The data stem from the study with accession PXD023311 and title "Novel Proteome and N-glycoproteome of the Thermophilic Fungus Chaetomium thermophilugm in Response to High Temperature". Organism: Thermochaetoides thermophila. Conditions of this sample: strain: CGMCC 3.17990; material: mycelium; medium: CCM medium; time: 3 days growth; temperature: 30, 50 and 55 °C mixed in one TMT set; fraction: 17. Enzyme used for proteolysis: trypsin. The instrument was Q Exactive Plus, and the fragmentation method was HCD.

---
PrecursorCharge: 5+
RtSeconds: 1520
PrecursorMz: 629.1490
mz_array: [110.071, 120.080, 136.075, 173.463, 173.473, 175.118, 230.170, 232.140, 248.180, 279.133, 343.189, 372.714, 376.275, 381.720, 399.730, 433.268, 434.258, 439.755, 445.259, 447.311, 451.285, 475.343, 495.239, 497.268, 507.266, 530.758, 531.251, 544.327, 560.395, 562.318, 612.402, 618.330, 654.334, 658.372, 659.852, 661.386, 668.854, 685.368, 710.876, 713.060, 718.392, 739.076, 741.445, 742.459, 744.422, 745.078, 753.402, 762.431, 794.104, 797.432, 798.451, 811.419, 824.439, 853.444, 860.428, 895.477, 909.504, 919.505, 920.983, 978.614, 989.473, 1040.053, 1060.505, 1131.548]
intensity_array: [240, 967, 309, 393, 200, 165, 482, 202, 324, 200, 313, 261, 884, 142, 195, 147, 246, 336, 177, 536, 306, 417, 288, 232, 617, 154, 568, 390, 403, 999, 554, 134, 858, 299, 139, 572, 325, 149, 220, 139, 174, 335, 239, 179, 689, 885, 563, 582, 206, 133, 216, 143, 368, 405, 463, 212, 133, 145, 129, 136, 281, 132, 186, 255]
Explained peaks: y1 +K(tmt) = 376.28, y2 +V = 475.34, y3 +H = 612.40, y4 +E = 741.45, y5^2 +H = 439.76, y6^2 +N(deam) = 497.27, y8^2 +LE = 618.33, y9^2 +T = 668.85, y10^2 +V = 718.39, y15^3 = 745.08, y16^3 +F = 794.10, b2 +(tmt)-GF = 434.26, b3 +Q = 562.32, b4 +V = 661.39, b5 +T = 762.43, b6 +F = 909.50, b10^2 = 797.43, y9-H2O^2 = 659.85, b5-H2O = 744.42, PDDK(tmt) internal = 685.37, PDDK(tmt)I internal = 798.45, imm(H) = 110.07, imm(F) = 120.08, intact tag = 230.17
Top candidate: (tmt)-GFQVTFPDDK(tmt)IVTLEN(deam)HEHVK(tmt) [0.98]
Elemental formula: C135[13C]12H228N31[15N]3O41
Error: -0.9 ppm
Backbone bonds with an ion: 15 of 20
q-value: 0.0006
Species: Chaetomium thermophilum
Precursor neutral mass: 3140.709 Da
Residues whose order the peaks leave open: G1-F2, P7-K10, L14-E15